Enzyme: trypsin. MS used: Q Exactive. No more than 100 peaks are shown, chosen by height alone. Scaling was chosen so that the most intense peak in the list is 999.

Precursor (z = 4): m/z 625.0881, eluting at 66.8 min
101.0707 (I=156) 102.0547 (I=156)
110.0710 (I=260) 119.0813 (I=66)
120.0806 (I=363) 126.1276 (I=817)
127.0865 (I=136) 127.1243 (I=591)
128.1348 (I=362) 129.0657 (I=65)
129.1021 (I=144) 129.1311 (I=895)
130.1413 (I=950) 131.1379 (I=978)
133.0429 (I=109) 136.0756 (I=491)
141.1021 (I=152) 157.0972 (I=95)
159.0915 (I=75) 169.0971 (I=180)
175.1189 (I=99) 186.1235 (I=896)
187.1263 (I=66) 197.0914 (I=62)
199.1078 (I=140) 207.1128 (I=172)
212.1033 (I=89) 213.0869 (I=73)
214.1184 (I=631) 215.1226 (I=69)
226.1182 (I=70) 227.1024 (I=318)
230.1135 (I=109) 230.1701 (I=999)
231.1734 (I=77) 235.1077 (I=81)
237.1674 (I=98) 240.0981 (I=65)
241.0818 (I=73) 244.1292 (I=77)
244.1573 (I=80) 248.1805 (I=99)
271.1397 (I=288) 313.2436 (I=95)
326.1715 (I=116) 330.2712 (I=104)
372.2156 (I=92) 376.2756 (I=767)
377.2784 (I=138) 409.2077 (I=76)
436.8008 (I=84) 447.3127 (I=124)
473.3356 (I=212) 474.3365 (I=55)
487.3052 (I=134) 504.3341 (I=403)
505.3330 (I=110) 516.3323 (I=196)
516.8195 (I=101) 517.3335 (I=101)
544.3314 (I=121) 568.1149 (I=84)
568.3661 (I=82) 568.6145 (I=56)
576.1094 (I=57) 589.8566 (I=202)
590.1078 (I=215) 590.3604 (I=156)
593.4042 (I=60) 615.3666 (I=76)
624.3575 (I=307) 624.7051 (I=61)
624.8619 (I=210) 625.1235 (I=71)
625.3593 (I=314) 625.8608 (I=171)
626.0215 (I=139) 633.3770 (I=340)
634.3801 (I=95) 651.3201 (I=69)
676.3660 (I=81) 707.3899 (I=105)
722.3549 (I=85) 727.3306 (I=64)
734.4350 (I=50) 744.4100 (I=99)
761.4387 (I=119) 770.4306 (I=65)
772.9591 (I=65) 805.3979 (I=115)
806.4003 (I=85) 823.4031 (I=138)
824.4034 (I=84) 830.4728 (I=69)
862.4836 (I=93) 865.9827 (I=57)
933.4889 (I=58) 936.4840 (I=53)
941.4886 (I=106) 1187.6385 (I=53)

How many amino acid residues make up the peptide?
The peptide has 18 residues.

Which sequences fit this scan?
- NVGVSFYADK(+229.16)PEVTQEQK(+229.16): 99%

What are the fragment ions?
101.0707 Imm-Q
102.0547 Imm-E
120.0806 Imm-F
126.1276 reporter ion
127.1243 reporter ion
128.1348 reporter ion
129.1021 int. VG-CO
129.1311 reporter ion
130.1413 reporter ion
131.1379 reporter ion
136.0756 Imm-Y
157.0972 int. VG
186.1235 a2
187.1263 a2 13C
197.0914 b2-NH3
199.1078 int. PE-CO
207.1128 int. SF-CO
212.1033 int. TQ-H2O
214.1184 b2
215.1226 b2 13C
226.1182 int. GVS-H2O
227.1024 int. PE
230.1135 int. TQ
230.1701 tag ion
231.1734 tag ion 13C
235.1077 int. SF
244.1292 int. GVS
244.1573 y2-NH3(2+)
271.1397 b3
326.1715 int. PEV
372.2156 y4-H2O(2+)
376.2756 y1
377.2784 y1 13C
487.3052 y2-NH3
504.3341 y2
505.3330 y2 13C
544.3314 int. ADK(+229.16)
615.3666 y3-H2O
633.3770 y3
634.3801 y3 13C
707.3899 int. YADK(+229.16)
744.4100 y4-NH3
761.4387 y4
772.9591 y9(2+)
830.4728 y10(2+)
862.4836 y5
865.9827 y11(2+)
1187.6385 y8

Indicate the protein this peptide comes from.
Alpha-1-acid glycoprotein (ORM1, Q3SZR3), residues 140 to 157 (other genes whose proteins hold it: 2).

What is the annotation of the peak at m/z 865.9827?
Ion: y11(2+). m/z: 865.9827. Corresponds to the last 11 residues (ADKPEVTQEQK), charge 2+.

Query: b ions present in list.
b2 and b3.

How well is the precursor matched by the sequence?
The calculated value is m/z 625.0889, and the resulting error is -1.3 ppm.